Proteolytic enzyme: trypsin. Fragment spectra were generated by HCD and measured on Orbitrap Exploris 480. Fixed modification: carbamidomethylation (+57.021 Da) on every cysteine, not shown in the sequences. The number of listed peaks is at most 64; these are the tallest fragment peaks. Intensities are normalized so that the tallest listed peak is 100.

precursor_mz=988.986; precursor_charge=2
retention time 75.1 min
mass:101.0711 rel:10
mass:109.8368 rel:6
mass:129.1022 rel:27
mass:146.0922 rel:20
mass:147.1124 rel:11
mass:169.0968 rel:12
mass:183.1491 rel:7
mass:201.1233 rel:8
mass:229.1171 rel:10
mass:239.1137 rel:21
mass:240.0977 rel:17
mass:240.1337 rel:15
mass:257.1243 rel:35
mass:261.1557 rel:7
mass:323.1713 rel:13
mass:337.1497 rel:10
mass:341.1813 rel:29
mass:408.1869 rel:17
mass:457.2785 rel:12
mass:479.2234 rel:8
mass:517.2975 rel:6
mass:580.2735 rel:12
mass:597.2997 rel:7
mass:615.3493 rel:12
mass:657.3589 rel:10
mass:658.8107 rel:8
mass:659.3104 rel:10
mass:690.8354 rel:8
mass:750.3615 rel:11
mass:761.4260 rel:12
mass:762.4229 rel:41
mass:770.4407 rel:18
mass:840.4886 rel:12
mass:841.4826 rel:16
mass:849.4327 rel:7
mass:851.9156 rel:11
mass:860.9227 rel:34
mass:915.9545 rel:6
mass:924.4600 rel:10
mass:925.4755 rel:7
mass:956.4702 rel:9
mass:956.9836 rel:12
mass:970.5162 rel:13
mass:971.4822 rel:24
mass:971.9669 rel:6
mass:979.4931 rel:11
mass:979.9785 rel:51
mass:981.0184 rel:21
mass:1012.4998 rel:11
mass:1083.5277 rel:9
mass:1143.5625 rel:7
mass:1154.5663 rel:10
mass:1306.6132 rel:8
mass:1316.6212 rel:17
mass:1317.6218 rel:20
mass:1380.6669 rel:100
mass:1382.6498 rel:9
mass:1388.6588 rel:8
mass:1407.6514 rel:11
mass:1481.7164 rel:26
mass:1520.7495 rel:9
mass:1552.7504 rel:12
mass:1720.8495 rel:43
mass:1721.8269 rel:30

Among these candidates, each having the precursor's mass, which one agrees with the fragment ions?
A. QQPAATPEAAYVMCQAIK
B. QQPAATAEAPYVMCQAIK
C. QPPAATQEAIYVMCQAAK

A.

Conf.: almost certain
Interpreted peaks: y12 1380.6669, prec-H2O^2+ 979.9785, y16 1720.8495, b2 257.1243, y16^2+ 860.9227, PAAT internal 341.1813, y1-H2O 129.1022, y13 1481.7164, b2-H2O 239.1137, b4-NH3 408.1869, b2-NH3 240.0977, PAA internal 240.1337, PA internal 169.0968, y14 1552.7504, b6-NH3 580.2735, y16-H2O^2+ 851.9156, y6 750.3615, y1 147.1124, y8 1012.4998, y10 1154.5663, b3-NH3 337.1497, a1 101.0711, y9 1083.5277, b5-NH3 479.2234, y12^2+ 690.8354, b6 597.2997, y7 849.4327, y17-H2O^2+ 915.9545